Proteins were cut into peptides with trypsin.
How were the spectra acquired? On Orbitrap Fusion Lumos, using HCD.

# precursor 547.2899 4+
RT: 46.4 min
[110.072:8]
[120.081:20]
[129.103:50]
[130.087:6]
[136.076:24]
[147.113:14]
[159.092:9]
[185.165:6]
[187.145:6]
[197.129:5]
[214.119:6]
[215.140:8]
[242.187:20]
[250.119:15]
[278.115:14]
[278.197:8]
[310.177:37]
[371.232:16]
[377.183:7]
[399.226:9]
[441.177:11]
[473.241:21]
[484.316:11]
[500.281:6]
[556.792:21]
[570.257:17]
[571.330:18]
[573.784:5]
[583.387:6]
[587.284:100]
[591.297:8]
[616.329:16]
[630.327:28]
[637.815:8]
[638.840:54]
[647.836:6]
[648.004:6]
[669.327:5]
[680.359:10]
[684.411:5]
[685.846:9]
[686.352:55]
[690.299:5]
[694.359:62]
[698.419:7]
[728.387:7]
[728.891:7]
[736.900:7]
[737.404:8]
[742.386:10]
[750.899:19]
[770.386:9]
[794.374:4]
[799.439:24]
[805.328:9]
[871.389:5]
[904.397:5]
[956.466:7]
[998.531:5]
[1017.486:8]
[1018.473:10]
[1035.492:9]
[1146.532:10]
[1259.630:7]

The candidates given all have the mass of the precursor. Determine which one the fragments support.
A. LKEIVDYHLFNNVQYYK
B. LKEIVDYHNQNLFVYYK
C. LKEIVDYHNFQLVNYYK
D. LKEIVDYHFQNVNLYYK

Choice C (LKEIVDYHNFQLVNYYK). Matched ions (b and y): 9 for A, 10 for B, 15 for C and 11 for D.

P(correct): 99%
Ion assignments:
587.28: y4
694.36: b11++
686.35: y5
129.10: y1-H2O
310.18: y2
630.33: b10++
799.44: y6
136.08: Y immonium
556.79: b9++
473.24: y3
242.19: b2
120.08: F immonium
750.90: b12++
570.26: y4-NH3
371.23: b3
250.12: internal NY-CO
147.11: y1
278.12: internal NY
484.32: b4
441.18: internal NYY
742.39: b12-NH3++
685.85: b11-NH3++
110.07: H immonium
377.18: internal VNY
214.12: internal VN
130.09: y1-NH3
583.39: b5
669.33: y5-NH3
998.53: b8